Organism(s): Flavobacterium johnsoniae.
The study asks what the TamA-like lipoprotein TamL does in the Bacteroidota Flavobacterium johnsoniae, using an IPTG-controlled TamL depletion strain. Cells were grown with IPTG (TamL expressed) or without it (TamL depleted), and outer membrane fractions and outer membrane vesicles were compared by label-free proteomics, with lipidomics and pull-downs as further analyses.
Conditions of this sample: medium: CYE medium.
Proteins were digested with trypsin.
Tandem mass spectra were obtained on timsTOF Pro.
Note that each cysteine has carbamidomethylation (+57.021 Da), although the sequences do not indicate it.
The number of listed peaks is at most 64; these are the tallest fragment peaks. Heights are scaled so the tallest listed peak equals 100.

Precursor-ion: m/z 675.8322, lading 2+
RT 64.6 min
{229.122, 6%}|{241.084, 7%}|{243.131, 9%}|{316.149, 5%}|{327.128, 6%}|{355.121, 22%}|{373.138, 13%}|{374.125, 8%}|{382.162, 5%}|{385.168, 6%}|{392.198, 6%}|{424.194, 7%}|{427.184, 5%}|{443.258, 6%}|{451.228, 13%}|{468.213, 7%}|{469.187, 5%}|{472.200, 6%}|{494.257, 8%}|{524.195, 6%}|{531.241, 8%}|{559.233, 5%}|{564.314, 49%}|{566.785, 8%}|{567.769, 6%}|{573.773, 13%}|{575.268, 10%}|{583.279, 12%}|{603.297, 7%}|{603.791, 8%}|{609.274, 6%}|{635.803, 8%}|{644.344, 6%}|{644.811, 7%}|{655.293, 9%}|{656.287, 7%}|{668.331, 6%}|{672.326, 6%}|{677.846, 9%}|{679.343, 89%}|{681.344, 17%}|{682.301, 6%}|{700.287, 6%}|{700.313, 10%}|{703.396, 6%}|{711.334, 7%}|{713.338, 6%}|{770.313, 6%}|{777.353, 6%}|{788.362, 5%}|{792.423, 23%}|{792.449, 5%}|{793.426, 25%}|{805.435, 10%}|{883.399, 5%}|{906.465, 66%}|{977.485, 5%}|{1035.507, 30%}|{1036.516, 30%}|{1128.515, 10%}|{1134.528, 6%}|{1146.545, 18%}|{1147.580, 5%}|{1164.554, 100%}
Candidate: SVEENLDLFER
Certainty: 99%
Calculated monoisotopic mass: 1349.6463 Da
Precursor mass error: +2.6 ppm
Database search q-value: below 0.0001
Measured neutral mass: 1349.650 Da
Annotated peaks:
* 316.15 = b3
* 427.18 = b4-H2O
* 451.23 = y3
* 472.20 = internal-VEEN
* 531.24 = a5
* 559.23 = b5
* 564.31 = y4
* 573.77 = y9-H2O^2
* 655.29 = b6-NH3
* 672.33 = b6
* 679.34 = y5
* 770.31 = b7-NH3
* 792.42 = y6
* 883.40 = b8-NH3
* 906.47 = y7
* 1035.51 = y8
* 1036.52 = y8+i
* 1146.55 = y9-H2O
* 1164.55 = y9